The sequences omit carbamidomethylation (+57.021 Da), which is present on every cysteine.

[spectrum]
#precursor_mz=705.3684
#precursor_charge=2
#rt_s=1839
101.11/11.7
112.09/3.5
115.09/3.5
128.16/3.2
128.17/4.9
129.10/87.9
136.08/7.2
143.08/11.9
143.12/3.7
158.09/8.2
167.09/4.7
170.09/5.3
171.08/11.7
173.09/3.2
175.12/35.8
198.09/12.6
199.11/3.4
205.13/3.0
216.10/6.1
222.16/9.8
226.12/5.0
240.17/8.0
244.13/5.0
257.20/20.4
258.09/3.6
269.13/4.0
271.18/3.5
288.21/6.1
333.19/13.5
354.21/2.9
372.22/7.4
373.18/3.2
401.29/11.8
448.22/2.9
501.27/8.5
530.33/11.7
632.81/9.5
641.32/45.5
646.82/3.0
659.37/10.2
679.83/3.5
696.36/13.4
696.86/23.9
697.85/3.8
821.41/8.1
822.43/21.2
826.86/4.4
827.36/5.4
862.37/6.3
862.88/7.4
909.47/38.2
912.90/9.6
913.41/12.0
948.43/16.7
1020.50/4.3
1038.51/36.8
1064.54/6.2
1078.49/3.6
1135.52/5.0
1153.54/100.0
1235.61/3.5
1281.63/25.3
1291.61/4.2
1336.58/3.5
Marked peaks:
y1	175.12
y2	288.21
y3	401.29
y4	530.33
y5	659.37
y6	822.43
y7	909.47
y8	1038.51
y9	1153.54
y10	1281.63
y10 2+	641.32
b2	257.20
b3	372.22
b4	501.27
b10	1235.61
y1-NH3	158.09
y2-NH3	271.18
y8-H2O	1020.50
y9-H2O	1135.52
y10-NH3 2+	632.81
b2-NH3	240.17
b3-H2O	354.21
a1	101.11
parent-H2O 2+	696.36
parent-NH3 2+	696.86
int KD	244.13
immonium R-NH3	112.09
immonium Y	136.08
Top hit: KKDESYEELLR
Match probability: 99%
Close rivals: none
Modifications: none; Chemical formula: C61H100N16O22; Calculated mass: 1408.7198 Da; Error: +1.7 ppm; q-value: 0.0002; Observed mass: 1408.722 Da; Residues the ladder does not order: none

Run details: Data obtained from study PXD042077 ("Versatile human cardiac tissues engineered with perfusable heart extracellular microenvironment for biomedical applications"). This one is from Sus scrofa domesticus. The sample: material: decellularized heart extracellular matrix hydrogel. The peptides come from proteins digested with trypsin. Instrument = Q Exactive HF; fragmentation = HCD.